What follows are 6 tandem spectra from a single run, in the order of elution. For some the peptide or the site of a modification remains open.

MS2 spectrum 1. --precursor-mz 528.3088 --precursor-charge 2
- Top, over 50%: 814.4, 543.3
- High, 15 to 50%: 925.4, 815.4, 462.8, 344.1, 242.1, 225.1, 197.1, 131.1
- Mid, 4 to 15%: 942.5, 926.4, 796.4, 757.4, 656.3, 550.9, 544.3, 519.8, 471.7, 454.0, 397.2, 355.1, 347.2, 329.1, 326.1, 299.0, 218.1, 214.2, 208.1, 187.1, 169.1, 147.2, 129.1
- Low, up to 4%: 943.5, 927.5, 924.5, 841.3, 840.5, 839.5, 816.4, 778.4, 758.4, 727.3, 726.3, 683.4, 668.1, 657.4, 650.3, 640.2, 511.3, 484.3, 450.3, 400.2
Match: IQLEQTPVK [very weak] or QILEQTPVK [very weak] or LSQAEPLGIK [very weak]
Identified fragments, taking the likeliest candidate: y1+ (147.2), y7+ (814.4), y8+ (942.5), y8++ (471.7), b2+ (242.1), b3+ (355.1), b4+ (484.3), y1-H2O+ (129.1), y3-NH3+ (326.1), y6-H2O+ (683.4), y7-H2O+ (796.4), y8-NH3+ (925.4), y8-H2O++ (462.8), b2-NH3+ (225.1), y7+ isotope (815.4), y8-NH3+ isotope (926.4), y8+ isotope (943.5)

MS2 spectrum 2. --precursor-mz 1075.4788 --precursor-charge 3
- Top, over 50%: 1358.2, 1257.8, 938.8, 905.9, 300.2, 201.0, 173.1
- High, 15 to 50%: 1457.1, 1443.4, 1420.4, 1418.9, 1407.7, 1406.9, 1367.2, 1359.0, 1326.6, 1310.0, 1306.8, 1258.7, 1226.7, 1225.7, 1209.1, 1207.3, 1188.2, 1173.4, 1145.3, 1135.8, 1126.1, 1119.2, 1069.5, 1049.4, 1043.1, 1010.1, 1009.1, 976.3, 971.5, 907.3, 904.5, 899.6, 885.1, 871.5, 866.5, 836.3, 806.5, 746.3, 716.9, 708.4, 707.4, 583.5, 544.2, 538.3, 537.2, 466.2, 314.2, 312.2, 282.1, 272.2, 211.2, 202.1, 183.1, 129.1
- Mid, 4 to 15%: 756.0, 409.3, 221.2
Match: unknown

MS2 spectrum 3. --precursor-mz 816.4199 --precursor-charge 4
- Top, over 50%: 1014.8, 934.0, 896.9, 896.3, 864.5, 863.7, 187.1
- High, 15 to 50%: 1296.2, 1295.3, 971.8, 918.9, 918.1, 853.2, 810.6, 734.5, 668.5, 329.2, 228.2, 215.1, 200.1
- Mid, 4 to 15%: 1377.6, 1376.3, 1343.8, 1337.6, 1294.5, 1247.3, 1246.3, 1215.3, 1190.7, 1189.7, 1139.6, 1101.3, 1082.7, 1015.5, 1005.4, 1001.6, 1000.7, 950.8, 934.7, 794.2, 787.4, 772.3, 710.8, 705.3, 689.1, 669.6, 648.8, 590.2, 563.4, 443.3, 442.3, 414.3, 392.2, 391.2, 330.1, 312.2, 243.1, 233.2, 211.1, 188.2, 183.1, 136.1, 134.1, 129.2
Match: unassigned

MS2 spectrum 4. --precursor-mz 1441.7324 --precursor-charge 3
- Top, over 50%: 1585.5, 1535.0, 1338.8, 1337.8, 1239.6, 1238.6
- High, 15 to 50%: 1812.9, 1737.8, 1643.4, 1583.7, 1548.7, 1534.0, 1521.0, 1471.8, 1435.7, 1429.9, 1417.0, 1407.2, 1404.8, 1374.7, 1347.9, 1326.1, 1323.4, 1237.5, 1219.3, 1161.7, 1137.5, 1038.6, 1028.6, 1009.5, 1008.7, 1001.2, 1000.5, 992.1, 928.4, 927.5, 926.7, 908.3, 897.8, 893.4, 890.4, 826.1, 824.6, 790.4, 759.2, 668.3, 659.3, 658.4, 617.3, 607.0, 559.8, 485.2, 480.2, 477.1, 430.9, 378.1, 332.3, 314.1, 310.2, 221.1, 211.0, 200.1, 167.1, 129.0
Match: none found

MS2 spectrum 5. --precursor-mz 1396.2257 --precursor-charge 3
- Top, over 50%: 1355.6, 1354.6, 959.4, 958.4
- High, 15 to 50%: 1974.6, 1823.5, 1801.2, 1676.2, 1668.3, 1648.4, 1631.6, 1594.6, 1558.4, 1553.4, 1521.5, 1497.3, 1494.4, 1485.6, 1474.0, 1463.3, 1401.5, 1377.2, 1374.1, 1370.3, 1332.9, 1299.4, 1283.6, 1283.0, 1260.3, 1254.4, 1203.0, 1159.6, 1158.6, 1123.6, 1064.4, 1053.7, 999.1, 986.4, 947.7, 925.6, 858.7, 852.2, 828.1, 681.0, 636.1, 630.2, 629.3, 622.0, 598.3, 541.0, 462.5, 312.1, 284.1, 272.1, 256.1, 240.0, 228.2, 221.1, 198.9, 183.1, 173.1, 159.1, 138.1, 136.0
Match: unassigned

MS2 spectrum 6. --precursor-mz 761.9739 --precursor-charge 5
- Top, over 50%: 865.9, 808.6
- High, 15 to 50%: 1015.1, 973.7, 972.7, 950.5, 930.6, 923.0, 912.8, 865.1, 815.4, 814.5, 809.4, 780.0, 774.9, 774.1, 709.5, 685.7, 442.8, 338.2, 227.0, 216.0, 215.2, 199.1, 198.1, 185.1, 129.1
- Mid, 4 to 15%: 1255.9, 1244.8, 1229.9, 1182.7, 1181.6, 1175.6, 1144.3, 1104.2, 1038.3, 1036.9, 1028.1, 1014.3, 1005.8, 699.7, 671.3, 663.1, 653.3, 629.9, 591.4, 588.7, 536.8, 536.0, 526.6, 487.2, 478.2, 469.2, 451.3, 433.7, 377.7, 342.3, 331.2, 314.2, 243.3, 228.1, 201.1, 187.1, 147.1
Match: unidentified

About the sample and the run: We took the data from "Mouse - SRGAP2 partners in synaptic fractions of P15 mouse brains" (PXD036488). The sample analysed here came from Mus musculus. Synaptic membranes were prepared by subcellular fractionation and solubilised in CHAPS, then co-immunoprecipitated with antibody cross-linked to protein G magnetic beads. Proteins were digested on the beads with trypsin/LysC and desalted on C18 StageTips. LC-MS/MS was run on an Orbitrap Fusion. Sample conditions: strain: Swiss; material: brain synaptic membrane fraction; time: postnatal day 15; extract: co-immunoprecipitation, on-bead tryptic digest. Protein digestion was performed with trypsin. Acquired on Orbitrap Fusion with HCD. The fragment scans are low resolution (about ±0.5 m/z).